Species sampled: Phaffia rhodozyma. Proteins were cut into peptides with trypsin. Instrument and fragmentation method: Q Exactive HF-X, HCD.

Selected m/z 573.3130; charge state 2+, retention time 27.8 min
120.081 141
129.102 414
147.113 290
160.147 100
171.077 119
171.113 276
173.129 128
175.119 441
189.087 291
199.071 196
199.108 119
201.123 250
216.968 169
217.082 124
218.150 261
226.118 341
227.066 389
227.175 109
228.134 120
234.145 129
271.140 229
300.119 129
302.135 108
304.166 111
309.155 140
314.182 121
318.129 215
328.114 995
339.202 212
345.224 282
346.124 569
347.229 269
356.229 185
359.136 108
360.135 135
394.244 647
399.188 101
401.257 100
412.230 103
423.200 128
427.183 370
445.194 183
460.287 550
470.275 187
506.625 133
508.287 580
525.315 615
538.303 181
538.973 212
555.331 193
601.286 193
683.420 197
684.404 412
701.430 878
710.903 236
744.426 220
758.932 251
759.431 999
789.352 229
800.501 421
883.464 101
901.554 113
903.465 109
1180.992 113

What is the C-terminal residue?
K, lysine.

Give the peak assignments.
147.11  y1
218.15  y2
460.29  y3
701.43  y5
800.50  y6
901.55  y7
346.12  b3
445.19  b4
129.10  y1-H2O
201.12  y2-NH3
684.40  y5-NH3
227.07  b2-H2O
328.11  b3-H2O
427.18  b4-H2O
217.08  a2
318.13  a3

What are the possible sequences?
- (+42.01)-SDTVQIK(+114.04)AK, 0.99